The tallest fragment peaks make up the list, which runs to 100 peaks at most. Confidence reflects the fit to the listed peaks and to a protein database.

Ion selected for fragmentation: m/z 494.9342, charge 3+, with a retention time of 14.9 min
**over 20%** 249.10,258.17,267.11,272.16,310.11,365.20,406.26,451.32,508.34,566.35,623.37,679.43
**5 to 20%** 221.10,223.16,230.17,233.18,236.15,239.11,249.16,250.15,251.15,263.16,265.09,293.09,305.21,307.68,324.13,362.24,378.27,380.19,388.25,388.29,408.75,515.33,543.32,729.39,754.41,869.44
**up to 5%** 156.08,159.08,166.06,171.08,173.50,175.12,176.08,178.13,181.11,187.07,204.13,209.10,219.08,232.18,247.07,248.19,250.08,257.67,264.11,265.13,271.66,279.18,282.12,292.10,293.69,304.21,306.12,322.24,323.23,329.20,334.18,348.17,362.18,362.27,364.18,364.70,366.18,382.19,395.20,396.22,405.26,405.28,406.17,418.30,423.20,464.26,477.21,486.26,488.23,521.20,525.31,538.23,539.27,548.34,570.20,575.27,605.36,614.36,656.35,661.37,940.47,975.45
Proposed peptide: (tmtpro)-THADMDGK(tmtpro) (confidence 99%)
Mods: a TMTpro tag on the N-terminus and a TMTpro tag on K8
Elemental formula: C50[13C]14H105N13[15N]4O20S
Theoretical neutral mass: 1481.7794 Da
Error: +1.0 ppm
Backbone bonds with an ion: 7 of 7
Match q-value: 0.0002
Residues the ladder does not order: none
What each peak is: y1 at 451.32, y2 at 508.34, y3 at 623.37, y4 at 754.41, y5 at 869.44, y6 at 940.47, y7++ at 539.27, b1 at 406.26, b2 at 543.32, b2++ at 272.16, b3 at 614.36, b3++ at 307.68, b4 at 729.39, b4++ at 365.20, b6 at 975.45, b6++ at 488.23, y3-H2O at 605.36, b2-H2O at 525.31, b2-H2O++ at 263.16, a1 at 378.27, a2 at 515.33, internal HAD at 324.13, whole tag at 305.21

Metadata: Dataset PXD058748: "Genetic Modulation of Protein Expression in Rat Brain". The sample comes from Rattus norvegicus. Conditions of this sample: material: whole brain. The digesting enzyme was trypsin. Tandem mass spectra were obtained on Orbitrap Fusion by means of HCD fragmentation.